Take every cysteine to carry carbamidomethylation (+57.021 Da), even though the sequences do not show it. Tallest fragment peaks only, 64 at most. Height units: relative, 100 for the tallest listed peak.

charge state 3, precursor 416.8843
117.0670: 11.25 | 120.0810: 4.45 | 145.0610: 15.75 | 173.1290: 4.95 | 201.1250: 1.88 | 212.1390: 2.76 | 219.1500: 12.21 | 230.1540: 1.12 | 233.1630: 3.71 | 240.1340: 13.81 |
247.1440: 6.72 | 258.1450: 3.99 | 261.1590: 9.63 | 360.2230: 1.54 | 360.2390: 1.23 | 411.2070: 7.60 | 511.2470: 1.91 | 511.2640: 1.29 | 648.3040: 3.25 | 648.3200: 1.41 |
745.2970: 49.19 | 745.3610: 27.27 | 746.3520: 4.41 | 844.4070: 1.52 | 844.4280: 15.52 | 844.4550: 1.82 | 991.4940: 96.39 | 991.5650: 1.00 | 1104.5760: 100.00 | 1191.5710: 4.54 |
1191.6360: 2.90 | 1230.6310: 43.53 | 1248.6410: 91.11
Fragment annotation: 511.2470 y4; 648.3040 y5 +H; 745.3610 y6 +P; 844.4280 y7 +V; 991.4940 y8 +F; 1104.5760 y9 +I; 1191.6360 y10 +S; 145.0610 b2 +GS; 258.1450 b3 +I; 240.1340 b3-18; 117.0670 a2; 230.1540 a3; 411.2070 prec-17(3+); 219.1500 int(FV-28); 233.1630 int(IF-28); 247.1440 int(FV); 261.1590 int(IF); 120.0810 imm(F)
Likeliest peptide: GSIFVPHYNSK [firm]
Modifications: none
Molecular formula: C58H85N15O16
Explained intensity: 61%
Backbone bonds with an ion: 7 of 10
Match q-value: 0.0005
Observed mass: 1247.631 Da
Order not shown by the fragments: Y8-K11

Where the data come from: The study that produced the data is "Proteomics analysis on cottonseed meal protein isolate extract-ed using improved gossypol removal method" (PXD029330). The sample originates from Gossypium hirsutum. Alkaline protein extraction and acid precipitation, then 0.34 M phosphoric acid in 95% ethanol gossypol removal. Filter-based trypsin digestion. Nano-LC C18, 75 min gradient, TripleTOF 6600 data-dependent acquisition, top 30 precursors. The sample: material: cottonseed meal protein isolate; treatment: gossypol removal (phosphoric acid in ethanol). Digestion was done with trypsin. Tandem mass spectra were obtained on TripleTOF 6600.